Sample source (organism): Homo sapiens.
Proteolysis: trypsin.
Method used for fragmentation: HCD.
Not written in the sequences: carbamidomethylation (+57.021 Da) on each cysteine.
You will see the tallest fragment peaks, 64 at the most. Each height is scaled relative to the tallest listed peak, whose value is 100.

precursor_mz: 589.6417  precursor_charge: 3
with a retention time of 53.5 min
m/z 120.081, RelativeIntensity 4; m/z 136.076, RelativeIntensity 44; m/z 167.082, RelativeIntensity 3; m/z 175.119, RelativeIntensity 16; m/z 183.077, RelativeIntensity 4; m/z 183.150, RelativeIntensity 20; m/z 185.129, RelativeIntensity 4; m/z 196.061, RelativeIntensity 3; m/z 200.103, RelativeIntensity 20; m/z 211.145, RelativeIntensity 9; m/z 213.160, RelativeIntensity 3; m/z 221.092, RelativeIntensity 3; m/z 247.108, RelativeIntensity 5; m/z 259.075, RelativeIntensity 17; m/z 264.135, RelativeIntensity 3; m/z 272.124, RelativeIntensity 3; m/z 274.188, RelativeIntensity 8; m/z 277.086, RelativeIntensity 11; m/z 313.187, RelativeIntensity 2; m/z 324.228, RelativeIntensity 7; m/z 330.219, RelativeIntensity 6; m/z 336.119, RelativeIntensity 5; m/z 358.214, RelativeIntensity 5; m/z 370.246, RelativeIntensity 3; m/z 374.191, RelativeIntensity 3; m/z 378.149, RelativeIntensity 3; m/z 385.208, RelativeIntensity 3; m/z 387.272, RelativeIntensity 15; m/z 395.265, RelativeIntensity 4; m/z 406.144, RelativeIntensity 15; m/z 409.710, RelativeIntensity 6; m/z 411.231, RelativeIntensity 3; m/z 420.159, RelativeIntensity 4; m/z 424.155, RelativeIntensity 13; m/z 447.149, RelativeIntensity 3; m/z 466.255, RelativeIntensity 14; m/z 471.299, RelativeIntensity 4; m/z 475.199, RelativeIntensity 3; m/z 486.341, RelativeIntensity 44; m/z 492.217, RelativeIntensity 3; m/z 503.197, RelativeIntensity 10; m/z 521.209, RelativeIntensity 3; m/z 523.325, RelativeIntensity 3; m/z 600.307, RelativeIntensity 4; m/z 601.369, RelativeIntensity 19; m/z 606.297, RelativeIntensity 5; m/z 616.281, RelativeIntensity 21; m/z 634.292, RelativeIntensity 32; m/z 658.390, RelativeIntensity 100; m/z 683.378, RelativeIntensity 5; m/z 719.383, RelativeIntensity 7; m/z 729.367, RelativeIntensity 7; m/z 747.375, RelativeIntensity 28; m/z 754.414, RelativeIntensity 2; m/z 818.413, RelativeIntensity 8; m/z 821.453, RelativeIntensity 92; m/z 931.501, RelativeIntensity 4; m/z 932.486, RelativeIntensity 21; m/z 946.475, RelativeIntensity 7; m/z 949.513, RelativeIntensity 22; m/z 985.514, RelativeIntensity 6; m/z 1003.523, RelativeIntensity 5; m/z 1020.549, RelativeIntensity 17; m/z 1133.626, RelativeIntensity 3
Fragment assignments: y1+ 175.119 | y2+ 274.188 | y3+ 387.272 | y4+ 486.341 | y5+ 601.369 | y6+ 658.390 | y7+ 821.453 | y7++ 411.231 | y8+ 949.513 | y9+ 1020.549 | y10+ 1133.626 | b2+ 277.086 | b3+ 424.155 | b4+ 521.209 | b5+ 634.292 | b6+ 747.375 | b7+ 818.413 | b8+ 946.475 | y3-NH3+ 370.246 | y8-H2O+ 931.501 | y8-NH3+ 932.486 | y8-H2O++ 466.255 | y9-NH3+ 1003.523 | b2-H2O+ 259.075 | b3-H2O+ 406.144 | b4-H2O+ 503.197 | b5-H2O+ 616.281 | b6-CH4SO+ 683.378 | b6-H2O+ 729.367 | b7-CH4SO+ 754.414 | a5+ 606.297 | a6+ 719.383 | int(PI-CO) 183.150 | int(IA) 185.129 | int(AQ) 200.103 | int(PI) 211.145 | int(VL) 213.160 | int(YG) 221.092 | int(GDV) 272.124 | int(IAQ) 313.187 | int(PII) 324.228 | int(YGD) 336.119 | int(FPI) 358.214 | int(GDVL) 385.208 | int(PIIA) 395.265 | int(FPII) 471.299 | int(PIIAQ) 523.325 | imm. F 120.081 | imm. Y 136.076
Putative peptide: EM(+15.99)FPIIAQYGDVLVR
How sure: highly likely, 90%
Modified residues: oxidation on M2
Chemical formula: C81H127N19O23S
Intensity explained: 93%
Protein: Cytochrome P450 3A5 (CYP3A5, P20815)
Species: Homo sapiens
Neutral mass: 1765.903 Da